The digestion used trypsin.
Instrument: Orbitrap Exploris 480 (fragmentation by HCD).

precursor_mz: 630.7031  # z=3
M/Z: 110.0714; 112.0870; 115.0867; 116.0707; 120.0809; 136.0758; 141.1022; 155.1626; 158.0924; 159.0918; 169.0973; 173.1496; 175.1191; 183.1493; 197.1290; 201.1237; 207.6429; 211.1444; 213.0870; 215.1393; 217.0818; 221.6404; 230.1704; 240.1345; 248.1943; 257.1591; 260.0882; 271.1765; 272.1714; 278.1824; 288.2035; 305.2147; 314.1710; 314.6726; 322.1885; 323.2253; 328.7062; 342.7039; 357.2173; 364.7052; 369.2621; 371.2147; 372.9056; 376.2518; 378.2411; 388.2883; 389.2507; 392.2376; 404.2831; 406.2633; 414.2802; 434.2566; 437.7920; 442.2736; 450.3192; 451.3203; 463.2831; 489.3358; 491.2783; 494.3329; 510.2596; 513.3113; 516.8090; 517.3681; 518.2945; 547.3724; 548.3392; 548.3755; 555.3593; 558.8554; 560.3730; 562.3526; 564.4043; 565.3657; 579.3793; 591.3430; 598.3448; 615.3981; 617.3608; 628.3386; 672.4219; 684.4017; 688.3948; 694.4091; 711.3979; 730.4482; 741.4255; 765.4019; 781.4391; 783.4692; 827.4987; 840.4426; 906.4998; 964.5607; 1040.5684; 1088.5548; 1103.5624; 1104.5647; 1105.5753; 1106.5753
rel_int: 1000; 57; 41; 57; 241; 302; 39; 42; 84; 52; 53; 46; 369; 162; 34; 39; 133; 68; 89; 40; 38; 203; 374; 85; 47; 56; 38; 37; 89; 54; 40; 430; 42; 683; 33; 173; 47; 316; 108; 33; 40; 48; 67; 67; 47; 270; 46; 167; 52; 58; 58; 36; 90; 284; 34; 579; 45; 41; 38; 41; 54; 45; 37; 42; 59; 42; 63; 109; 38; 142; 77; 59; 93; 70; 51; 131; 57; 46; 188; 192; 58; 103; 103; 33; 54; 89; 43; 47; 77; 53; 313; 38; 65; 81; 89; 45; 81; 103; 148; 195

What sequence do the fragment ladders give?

Precursor m/z 630.7031, charge 3+, neutral mass 1889.087 Da.

For the y series, read from the C-terminus and start from water plus a proton (19.018):
y1 451.3203: +432.3025 = K(+304.21)
y2 565.3657: +114.0454 = N
y3 694.4091: +129.0434 = E
y4 781.4391: +87.0300 = S
The last y ion falls 1108.66 short of MH+, which corresponds to an open gap

For the b series, read from the N-terminus and start from a proton (1.007):
b1 442.2736: +441.2663 = H with the terminal +304.21
b2 555.3593: +113.0857 = L/I
b3 684.4017: +129.0424 = E
b4 783.4692: +99.0675 = V

Between the cleavages of b 783.4692 and y 781.4391, by the precursor mass: 326.19 = an open gap

These steps get as far as [TMTpro]-HLEV[326.19 Da]SENK[TMTpro], leaving the gaps open. I and L are not distinguished.

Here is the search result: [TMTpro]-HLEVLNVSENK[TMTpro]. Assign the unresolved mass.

LNV weighs 326.195, for the gap of 326.19.
Peptide mass: 1889.087 Da (calculated).

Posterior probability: 0.99
Peak identities:
110.0714 → H immonium
221.6404 → b1++
278.1824 → b2++
305.2147 → whole tag
342.7039 → b3++
392.2376 → b4++
414.2802 → a1
442.2736 → b1
451.3203 → y1
548.3392 → y2-NH3
555.3593 → b2
565.3657 → y2
684.4017 → b3
694.4091 → y3
781.4391 → y4
783.4692 → b4